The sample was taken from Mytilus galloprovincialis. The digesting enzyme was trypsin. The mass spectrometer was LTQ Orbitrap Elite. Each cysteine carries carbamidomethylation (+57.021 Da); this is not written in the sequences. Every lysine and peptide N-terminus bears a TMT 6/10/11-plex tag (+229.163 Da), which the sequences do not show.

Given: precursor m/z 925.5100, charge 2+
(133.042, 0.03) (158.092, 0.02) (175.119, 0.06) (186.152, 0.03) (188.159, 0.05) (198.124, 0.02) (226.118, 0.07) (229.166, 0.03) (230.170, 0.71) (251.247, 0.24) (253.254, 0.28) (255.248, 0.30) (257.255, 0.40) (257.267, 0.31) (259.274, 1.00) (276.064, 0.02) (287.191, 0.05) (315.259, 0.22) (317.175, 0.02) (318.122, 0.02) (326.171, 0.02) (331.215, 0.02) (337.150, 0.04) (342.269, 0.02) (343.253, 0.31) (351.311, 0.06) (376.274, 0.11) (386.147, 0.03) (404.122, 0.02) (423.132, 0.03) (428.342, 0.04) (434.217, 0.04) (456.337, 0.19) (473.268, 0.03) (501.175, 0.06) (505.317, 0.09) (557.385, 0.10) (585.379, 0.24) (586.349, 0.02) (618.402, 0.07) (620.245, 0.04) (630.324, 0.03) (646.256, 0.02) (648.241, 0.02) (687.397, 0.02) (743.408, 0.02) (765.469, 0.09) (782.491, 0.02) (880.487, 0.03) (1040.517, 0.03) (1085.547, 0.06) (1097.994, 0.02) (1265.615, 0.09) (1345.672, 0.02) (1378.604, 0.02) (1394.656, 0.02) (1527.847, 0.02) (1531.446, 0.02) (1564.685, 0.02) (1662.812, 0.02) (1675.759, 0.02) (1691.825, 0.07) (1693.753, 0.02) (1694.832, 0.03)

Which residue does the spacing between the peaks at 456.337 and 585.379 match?
With a residue mass of 129.043, glutamate (E) matches the gap of 129.042.

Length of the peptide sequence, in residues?
11 residues long.

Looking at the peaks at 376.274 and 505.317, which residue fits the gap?
Gap: 129.043 | Match: glutamate (E) | Residue mass: 129.043

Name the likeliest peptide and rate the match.
LLEPQCDFLEK [0.99]

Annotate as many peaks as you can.
* 230.17 = tag ion
* 343.25 = b1
* 585.38 = b3
* 315.26 = a1
* 456.34 = b2
* 376.27 = y1
* 557.39 = a3
* 505.32 = y2
* 765.47 = y4
* 618.40 = y3
* 1085.55 = b7
* 501.18 = int. PQCD
* 428.34 = a2
* 423.13 = int. CDF
* 1040.52 = y6
* 386.15 = int. PQC
* 133.04 = Imm-C(cam)
* 648.24 = int. PQCDF
* 404.12 = int. QCD

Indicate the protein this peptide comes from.
Carboxylic ester hydrolase (MGAL_10B030535, A0A8B6D2D7), residues 481 to 491.

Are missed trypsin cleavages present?
The peptide contains none.

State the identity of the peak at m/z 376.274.
For m/z 376.274, the assignment is y1: the last residue (K), charge 1+.